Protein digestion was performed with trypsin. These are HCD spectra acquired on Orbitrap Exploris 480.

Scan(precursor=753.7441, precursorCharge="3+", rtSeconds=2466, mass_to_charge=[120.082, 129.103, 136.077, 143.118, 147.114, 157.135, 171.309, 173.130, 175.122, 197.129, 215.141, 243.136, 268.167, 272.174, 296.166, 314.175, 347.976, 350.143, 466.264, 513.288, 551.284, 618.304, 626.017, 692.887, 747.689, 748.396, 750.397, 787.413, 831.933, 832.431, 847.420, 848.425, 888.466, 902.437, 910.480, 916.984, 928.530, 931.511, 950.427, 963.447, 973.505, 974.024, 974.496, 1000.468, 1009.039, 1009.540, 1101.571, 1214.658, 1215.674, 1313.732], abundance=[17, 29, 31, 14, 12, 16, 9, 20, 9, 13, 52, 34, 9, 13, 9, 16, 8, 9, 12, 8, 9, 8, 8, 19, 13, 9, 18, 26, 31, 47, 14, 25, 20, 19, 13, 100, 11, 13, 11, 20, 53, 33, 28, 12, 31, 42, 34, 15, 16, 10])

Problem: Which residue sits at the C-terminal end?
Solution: Arginine (R).

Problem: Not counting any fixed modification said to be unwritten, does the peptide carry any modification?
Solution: Nope.

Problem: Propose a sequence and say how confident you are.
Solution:
  ELALGLYDAVLKADGAQNELR: 99%

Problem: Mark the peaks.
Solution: 136.08: Y immonium | 175.12: y1 | 215.14: a2 | 243.14: b2 | 296.17: b3-H2O | 314.18: b3 | 466.26: b5-H2O | 513.29: y4-H2O | 551.28: y10++ | 692.89: y13++ | 750.40: y14++ | 787.41: y7 | 831.93: y15++ | 832.43: y15++ M+1 | 888.47: y16++ | 902.44: y8 | 916.98: y17++ | 1009.04: y19++ | 1009.54: y19++ M+1 | 1101.57: y10 | 1214.66: y11 | 1313.73: y12

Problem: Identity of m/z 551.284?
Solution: The ion at m/z 551.284 is y10++, corresponding to the last 10 residues (KADGAQNELR), charge 2+.

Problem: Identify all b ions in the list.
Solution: b2 and b3.